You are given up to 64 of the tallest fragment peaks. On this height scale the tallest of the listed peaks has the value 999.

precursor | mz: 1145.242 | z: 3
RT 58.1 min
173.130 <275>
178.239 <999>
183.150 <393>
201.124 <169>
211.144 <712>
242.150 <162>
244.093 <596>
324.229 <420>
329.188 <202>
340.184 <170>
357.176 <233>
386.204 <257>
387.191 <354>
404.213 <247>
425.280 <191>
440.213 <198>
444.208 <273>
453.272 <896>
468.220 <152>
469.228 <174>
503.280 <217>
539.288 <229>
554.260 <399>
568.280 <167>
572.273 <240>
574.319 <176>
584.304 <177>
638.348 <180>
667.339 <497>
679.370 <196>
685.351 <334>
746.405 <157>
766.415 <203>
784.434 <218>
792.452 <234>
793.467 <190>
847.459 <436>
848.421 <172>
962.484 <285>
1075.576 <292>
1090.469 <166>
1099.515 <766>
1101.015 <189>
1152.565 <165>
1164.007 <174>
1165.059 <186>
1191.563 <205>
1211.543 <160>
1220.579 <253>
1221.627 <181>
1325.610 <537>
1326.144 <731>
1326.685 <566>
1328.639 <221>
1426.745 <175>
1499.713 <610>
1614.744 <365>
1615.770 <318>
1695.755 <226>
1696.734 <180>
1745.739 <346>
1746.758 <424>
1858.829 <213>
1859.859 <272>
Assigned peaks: y_3 at 404.213, y_4 at 503.280, y_5 at 574.319, y_7 at 746.405, y_8 at 847.459, y_9 at 962.484, y_10 at 1075.576, y_14 at 1499.713, y_15 at 1614.744, y_16 at 1745.739, y_17 at 1858.829, y_20++ at 1099.515, y_22++ at 1220.579, b_2 at 201.124, b_3 at 329.188, b_4 at 444.208, b_6 at 572.273, b_7 at 685.351, b_8 at 784.434, y_3-H2O at 386.204, y_3-NH3 at 387.191, b_6-H2O at 554.260, b_7-H2O at 667.339, b_8-H2O at 766.415, a_2 at 173.130, int AGL at 242.150, int DAG at 244.093, int PII at 324.229, int VQE at 357.176, int PIIE at 453.272, int IEPE at 469.228, int PIIEPE at 679.370
Leading candidate: TVQDAGLVPIIEPEILMDGDHDIDTTAAVQEK (prob. 99%)
Modifications: none; Elemental formula: C148H241N37O54S; Cleavages seen: 19 of 31; Neutral mass: 3432.704 Da; Stretches of unproven order: T1-V2, A5-G6, P9-I10, I11-E12, P13-I15, G19-D22, T26-A27, Q30-K32

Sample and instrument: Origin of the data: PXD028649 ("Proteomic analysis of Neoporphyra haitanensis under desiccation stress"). This sample is of Pyropia haitanensis origin. The peptides result from digestion with trypsin. MS2 spectra: HCD, acquired on Orbitrap Fusion Lumos.